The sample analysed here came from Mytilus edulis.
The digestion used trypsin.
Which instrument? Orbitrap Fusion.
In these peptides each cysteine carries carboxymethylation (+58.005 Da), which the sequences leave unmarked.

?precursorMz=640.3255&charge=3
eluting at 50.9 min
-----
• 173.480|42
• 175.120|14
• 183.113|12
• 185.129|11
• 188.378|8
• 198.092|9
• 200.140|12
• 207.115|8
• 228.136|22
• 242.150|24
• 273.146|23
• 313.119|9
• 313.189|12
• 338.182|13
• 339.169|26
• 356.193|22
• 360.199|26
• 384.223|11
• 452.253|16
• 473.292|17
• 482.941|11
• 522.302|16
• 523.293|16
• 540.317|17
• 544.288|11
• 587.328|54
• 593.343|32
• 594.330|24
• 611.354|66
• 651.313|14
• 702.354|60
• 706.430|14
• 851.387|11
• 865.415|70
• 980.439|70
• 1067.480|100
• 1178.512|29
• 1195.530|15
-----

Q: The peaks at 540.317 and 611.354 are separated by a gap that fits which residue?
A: Measured gap 71.037 versus residue mass 71.037: a match to alanine (A).

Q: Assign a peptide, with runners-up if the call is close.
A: QVQLAAIQSDYDNLNAR [confident]

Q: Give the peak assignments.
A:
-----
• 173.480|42 n/a
• 175.120|14 y1
• 183.113|12 n/a
• 185.129|11 internal-LA
• 188.378|8 n/a
• 198.092|9 n/a
• 200.140|12 a2
• 207.115|8 n/a
• 228.136|22 b2
• 242.150|24 internal-QL
• 273.146|23 n/a
• 313.119|9 n/a
• 313.189|12 internal-QLA
• 338.182|13 b3-H2O
• 339.169|26 b3-NH3
• 356.193|22 b3
• 360.199|26 y3
• 384.223|11 internal-QLAA
• 452.253|16 b4-NH3
• 473.292|17 y4
• 482.941|11 n/a
• 522.302|16 b5-H2O
• 523.293|16 b5-NH3
• 540.317|17 b5
• 544.288|11 n/a
• 587.328|54 y5
• 593.343|32 b6-H2O
• 594.330|24 b6-NH3
• 611.354|66 b6
• 651.313|14 n/a
• 702.354|60 y6
• 706.430|14 b7-H2O
• 851.387|11 n/a
• 865.415|70 y7
• 980.439|70 y8
• 1067.480|100 y9
• 1178.512|29 y10-NH3
• 1195.530|15 y10
-----